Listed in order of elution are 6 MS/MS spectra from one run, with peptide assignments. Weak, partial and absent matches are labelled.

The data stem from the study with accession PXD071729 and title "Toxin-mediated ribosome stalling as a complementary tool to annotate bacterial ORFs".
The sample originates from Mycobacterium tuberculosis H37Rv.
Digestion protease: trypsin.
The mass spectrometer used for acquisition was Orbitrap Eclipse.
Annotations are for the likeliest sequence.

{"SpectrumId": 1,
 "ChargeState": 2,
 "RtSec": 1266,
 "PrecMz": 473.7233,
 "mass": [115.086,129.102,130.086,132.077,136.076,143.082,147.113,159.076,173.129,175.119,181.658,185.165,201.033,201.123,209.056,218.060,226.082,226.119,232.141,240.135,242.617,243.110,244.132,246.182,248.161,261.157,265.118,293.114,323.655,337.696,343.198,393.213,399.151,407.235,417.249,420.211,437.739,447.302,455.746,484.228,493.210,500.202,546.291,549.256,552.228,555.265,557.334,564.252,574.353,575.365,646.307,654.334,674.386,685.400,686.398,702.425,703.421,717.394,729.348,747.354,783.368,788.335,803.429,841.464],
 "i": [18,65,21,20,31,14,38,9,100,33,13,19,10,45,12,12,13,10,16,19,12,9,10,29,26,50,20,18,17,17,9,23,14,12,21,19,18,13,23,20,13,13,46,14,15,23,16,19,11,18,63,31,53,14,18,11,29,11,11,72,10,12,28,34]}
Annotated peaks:
immonium Y	136.076
y1	175.119
y2	232.141
y4++	242.617
a2	265.118
b2	293.114
y4	484.228
y5	555.265
y6	654.334
y7	783.368
Peptide: YEVAHDGR [highly likely, 90%]
Calculated monoisotopic mass: 945.4304 Da
Cleavages seen: 6 of 7
Protein match: Possible exported protein (Rv1761c, O06796)
Species: Mycobacterium tuberculosis
Order not fixed by the main ion series: H5-D6
Likely interfering peptide: TVTPEGDTK, charge 2, m/z 474.24; its peaks: y1 147.113, b2 201.123, y2 248.161, y4 420.211, y5 549.256, y6 646.307, y7 747.354

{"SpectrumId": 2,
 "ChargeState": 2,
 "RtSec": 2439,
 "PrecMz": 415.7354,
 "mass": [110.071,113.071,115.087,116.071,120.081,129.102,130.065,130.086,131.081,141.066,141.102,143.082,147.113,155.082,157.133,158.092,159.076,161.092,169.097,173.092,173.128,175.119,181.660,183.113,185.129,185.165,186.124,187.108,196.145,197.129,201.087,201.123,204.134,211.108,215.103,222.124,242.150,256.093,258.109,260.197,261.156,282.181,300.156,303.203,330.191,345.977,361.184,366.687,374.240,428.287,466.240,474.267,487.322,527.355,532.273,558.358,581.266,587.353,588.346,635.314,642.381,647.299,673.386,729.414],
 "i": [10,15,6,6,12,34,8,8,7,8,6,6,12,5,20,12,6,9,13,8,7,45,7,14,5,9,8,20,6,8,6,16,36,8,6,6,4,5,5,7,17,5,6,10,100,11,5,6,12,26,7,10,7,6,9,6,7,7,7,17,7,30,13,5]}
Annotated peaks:
y1-H2O	129.102
y1-NH3	130.086
y1	147.113
a2	161.092
y2	260.197
y4	428.287
y5	527.355
y6	642.381
y7	729.414
Peptide: TSDVPAIK [highly likely, 90%]
Calculated monoisotopic mass: 829.4545 Da
Cleavages seen: 6 of 7
Protein match: Amino-acid acetyltransferase (argA, O33289)
Species: Mycobacterium tuberculosis
Order not fixed by the main ion series: P5-A6

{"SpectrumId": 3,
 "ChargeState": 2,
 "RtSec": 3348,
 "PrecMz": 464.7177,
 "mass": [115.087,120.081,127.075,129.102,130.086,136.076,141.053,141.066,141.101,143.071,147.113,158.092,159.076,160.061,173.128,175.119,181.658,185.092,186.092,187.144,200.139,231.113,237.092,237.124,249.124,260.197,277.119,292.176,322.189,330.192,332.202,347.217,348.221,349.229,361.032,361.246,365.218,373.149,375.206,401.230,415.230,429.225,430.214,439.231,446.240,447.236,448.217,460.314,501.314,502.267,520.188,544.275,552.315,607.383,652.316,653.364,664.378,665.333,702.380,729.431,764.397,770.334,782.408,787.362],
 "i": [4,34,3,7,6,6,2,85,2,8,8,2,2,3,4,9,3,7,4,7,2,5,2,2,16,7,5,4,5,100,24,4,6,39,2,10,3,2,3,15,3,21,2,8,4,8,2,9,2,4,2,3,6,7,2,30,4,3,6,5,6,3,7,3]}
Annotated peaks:
immonium F	120.081
y1-H2O	129.102
y1-NH3	130.086
y1	147.113
a2	249.124
y2	260.197
b2	277.119
b3-H2O	373.149
b4-H2O	520.188
y5	652.316
Peptide: EFNM(+15.99)MLK [more likely than not, 75%]; else EFNMM(+15.99)LK [less likely, 15%]
Protein match: Glycine--tRNA ligase (glyQS, P9WFV7)
Species: Mycobacterium tuberculosis

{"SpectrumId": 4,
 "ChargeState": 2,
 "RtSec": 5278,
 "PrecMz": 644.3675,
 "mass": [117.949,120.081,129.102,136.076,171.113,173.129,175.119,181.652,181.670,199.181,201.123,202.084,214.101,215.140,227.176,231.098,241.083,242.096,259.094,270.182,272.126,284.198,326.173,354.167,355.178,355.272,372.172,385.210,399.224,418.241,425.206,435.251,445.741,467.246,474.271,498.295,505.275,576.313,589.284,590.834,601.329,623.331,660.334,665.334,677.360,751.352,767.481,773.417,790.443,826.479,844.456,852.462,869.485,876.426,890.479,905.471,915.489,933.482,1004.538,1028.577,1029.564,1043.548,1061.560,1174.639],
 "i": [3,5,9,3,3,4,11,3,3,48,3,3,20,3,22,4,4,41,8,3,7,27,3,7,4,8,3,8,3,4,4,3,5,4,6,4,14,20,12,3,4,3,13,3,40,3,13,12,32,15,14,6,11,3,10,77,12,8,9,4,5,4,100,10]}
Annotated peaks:
int. LG	171.113
y1	175.119
a2	199.181
int. LT	215.140
b2	227.176
int. LGV	270.182
int. GVD	272.126
b3	284.198
int. LGVD	385.210
y4	418.241
b5	498.295
y5	505.275
y6	576.313
y7-NH3	660.334
y7	677.360
y8-NH3	773.417
y8	790.443
y9	905.471
y10	1004.538
y11-H2O	1043.548
y11	1061.560
y12	1174.639
Peptide: ILGVDLTASAATR [almost certain, 99%]
Calculated monoisotopic mass: 1286.7194 Da
Cleavages seen: 10 of 12
Protein match: ATP synthase subunit b (atpF, P9WPV5)
Species: Mycobacterium tuberculosis
Order not fixed by the main ion series: A10-T12
Likely interfering peptide: EELAALADEVAR, charge 2, m/z 643.83; its peaks: b2 259.094, y4 474.271, y8 844.456, y9 915.489, y10 1028.577

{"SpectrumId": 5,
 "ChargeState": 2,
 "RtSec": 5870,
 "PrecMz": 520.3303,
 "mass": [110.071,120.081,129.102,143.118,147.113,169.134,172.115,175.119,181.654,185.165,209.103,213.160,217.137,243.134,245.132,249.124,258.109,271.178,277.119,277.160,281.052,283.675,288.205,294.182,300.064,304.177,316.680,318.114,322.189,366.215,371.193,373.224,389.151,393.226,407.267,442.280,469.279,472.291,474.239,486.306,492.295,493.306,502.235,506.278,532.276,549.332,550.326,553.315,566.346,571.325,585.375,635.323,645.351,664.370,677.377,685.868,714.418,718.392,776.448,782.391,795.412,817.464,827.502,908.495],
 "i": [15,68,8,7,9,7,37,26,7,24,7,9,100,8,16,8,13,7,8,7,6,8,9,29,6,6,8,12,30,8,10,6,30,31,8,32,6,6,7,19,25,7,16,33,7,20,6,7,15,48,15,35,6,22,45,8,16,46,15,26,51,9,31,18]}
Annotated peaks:
y1	175.119
a2	185.165
b2	213.160
y2-NH3	271.178
y2	288.205
y4-NH3	469.279
y4	486.306
y5	585.375
y6	714.418
y7	827.502
Peptide: LVLEVPTLR [highly likely, 90%]
Calculated monoisotopic mass: 1038.6437 Da
Cleavages seen: 6 of 8
Protein match: Antitoxin HigA1 (higA1, P9WJA7)
Species: Mycobacterium tuberculosis
Order not fixed by the main ion series: L1-V2, P6-T7
Likely interfering peptide: ALHAVGQVFEAM(+15.99)IR, charge 3, m/z 519.95; its peaks: b3 322.189, b4 393.226, b5 492.295, y4 506.278, y5 635.323, b7 677.377, b8 776.448, y6 782.391

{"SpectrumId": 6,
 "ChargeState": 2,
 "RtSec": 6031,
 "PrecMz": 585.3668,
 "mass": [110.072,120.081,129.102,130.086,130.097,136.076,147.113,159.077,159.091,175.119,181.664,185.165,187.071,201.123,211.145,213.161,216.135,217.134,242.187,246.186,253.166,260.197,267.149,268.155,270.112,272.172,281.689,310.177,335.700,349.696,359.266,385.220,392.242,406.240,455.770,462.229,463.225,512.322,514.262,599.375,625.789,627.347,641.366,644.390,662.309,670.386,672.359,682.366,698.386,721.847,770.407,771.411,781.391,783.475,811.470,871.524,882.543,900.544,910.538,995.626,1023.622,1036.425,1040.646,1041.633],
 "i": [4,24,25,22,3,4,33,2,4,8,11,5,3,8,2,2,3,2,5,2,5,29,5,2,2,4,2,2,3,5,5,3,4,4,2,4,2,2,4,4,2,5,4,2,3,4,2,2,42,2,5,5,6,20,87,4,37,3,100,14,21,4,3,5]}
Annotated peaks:
y1-H2O	129.102
y1-NH3	130.086
y1	147.113
int. LV-CO	185.165
int. LV	213.161
y2-H2O	242.187
b2-NH3	253.166
y2	260.197
b6++	349.696
y3	359.266
b3	385.220
b7++	406.240
b8++	455.770
b4	514.262
b5	627.347
a6	670.386
b6	698.386
a7	783.475
b7	811.470
a8	882.543
y8	900.544
b8	910.538
a9	995.626
b9	1023.622
Peptide: LRDELALVIK [almost certain, 99%]
Calculated monoisotopic mass: 1168.7180 Da
Cleavages seen: 8 of 9
Protein match: Putative acyl-[acyl-carrier-protein] desaturase DesA1 (desA1, P9WNZ7)
Species: Mycobacterium tuberculosis
Order not fixed by the main ion series: L1-R2